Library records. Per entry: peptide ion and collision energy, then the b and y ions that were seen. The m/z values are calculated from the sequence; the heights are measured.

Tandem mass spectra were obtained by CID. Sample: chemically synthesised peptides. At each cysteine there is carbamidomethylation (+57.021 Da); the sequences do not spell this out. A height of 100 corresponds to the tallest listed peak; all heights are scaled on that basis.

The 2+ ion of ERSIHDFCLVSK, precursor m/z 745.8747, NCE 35
234.145(11.11) y2
286.151(3.70) b2
333.213(7.41) y3
373.183(3.70) b3
443.214(5.55) b7++
446.297(5.55) y4
486.267(7.41) b4
523.230(16.66) b8++
559.787(1.85) y9++
579.772(53.71) b9++
606.328(14.82) y5
623.326(22.22) b5
629.306(42.60) b10++
672.822(24.07) b11++
681.353(57.42) y11++
738.353(100.00) b6
753.396(50.00) y6
868.423(18.52) y7
885.421(11.11) b7
1005.482(7.41) y8
1045.452(7.41) b8
1118.566(3.70) y9
1158.536(14.82) b9
1205.598(7.41) y10
1257.604(38.89) b10
1344.636(5.55) b11

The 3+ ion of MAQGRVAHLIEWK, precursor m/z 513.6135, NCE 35
147.113(1.00) y1
203.085(4.00) b2
272.637(2.00) b5++
288.163(8.00) y4++
322.171(2.00) b6++
331.143(4.00) b3
333.192(42.99) y2
344.705(3.00) y5++
357.689(4.00) b7++
388.165(1.00) b4
413.235(14.00) y6++
426.219(33.01) b8++
448.753(4.00) y7++
462.235(5.00) y3
482.761(31.01) b9++
498.287(14.00) y8++
539.303(14.00) b10++
544.266(5.00) b5
575.319(15.00) y4
576.338(9.00) y9++
603.824(100.00) b11++
604.849(32.01) y10++
643.334(46.00) b6
668.878(56.01) y11++
688.403(18.99) y5
696.864(8.00) b12++
704.396(52.98) y12++
714.372(12.00) b7
825.462(4.00) y6
851.430(4.00) b8
964.515(1.00) b9

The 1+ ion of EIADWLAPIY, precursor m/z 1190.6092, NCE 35
392.218(4.00) y3
429.198(1.00) b4
463.255(9.00) y4
576.339(1.00) y5
615.277(14.00) b5
728.361(18.01) b6
799.398(100.00) b7
877.445(9.00) y7
896.451(6.00) b8
948.483(2.00) y8
1009.535(13.00) b9
1061.567(2.00) y9

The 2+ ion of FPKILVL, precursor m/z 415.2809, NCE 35
132.102(23.00) y1
231.170(21.00) y2
243.657(2.00) b4++
245.128(13.00) b2
293.220(2.00) y5++
300.199(3.00) b5++
341.747(47.00) y6++
344.254(5.00) y3
349.734(37.99) b6++
373.223(4.00) b3
486.307(3.00) b4
585.433(18.01) y5
599.392(36.01) b5
682.486(18.99) y6
698.460(100.00) b6

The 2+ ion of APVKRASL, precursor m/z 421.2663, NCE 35
169.097(9.00) b2
219.134(1.00) y2
268.166(3.00) b3
312.203(1.00) b6++
337.221(12.00) y6++
355.719(9.00) b7++
385.748(100.00) y7++
446.272(8.00) y4
552.362(1.00) b5
574.367(23.00) y5
623.399(2.00) b6
673.436(22.00) y6
770.488(2.00) y7